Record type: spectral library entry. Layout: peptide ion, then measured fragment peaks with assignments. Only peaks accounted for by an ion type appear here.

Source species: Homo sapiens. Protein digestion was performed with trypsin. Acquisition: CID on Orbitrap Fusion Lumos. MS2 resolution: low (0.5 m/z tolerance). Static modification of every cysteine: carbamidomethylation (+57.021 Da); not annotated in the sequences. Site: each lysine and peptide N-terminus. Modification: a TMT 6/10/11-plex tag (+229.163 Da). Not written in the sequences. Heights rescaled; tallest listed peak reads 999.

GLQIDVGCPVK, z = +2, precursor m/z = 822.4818
1) 287.26 (48) [b(1)]
2) 372.33 (53) [a(2)]
3) 376.35 (313) [y(1)]
4) 400.35 (93) [b(2)]
5) 500.44 (45) [a(3)]
6) 528.42 (284) [b(3)]
7) 572.47 (474) [y(3)]
8) 613.54 (65) [a(4)]
9) 641.54 (154) [b(4)]
10) 732.49 (117) [y(4)]
11) 756.57 (999) [b(5)]
12) 757.51 (41) [b(5) isotope]
13) 789.55 (553) [y(5)]
14) 790.51 (236) [y(5) isotope]
15) 813.78 (255) [precursor-H2O 2+]
16) 855.61 (240) [b(6)]
17) 888.60 (680) [y(6)]
18) 912.65 (135) [b(7)]
19) 1003.64 (307) [y(7)]
20) 1044.63 (98) [a(8)]
21) 1055.74 (34) [b(8)-NH3]
22) 1072.66 (346) [b(8)]
23) 1116.71 (208) [y(8)]
24) 1227.77 (41) [y(9)-NH3]
25) 1240.79 (52) [a(10)]
26) 1244.77 (129) [y(9)]
27) 1268.77 (276) [b(10)]
Match confidence: very high